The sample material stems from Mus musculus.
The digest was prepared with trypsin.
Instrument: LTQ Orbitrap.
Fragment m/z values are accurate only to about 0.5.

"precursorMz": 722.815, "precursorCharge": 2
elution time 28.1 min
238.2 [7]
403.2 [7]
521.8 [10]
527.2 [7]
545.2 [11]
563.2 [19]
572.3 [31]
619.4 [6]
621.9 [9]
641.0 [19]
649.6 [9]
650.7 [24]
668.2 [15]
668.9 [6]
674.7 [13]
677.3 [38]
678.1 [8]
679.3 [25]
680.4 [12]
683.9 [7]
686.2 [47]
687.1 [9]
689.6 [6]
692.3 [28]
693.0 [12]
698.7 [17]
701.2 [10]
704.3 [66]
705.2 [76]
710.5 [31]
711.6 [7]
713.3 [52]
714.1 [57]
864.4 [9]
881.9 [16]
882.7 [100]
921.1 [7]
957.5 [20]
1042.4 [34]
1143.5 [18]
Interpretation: DSVTC(+57.02)PTC(+57.02)QGTGR(+6.02)
Estimated confidence: almost certain
Next best: nothing close
Chemical formula: C48[13C]6H91N19O23S2
Theoretical neutral mass: 1443.6178 Da
Intensity explained: 24%
Cleavages seen: 6 of 12
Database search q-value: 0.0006
From protein: Transmembrane protein 106B (Tmem106b, Q80X71)
Protein positions: 58-70
Organism: Mus musculus
Measured neutral mass: 1443.615 Da
Order not shown by the fragments: D1-S2, P6-C8, Q9-T11, G12-R13
Peak identities: 238.2 y2 | 403.2 b4 | 521.8 y9++ | 545.2 b5-H2O | 563.2 b5 | 572.3 y10++ | 621.9 y11++ | 714.1 prec-H2O++ | 864.4 y8-H2O | 921.1 b8 | 1042.4 y9 | 1143.5 y10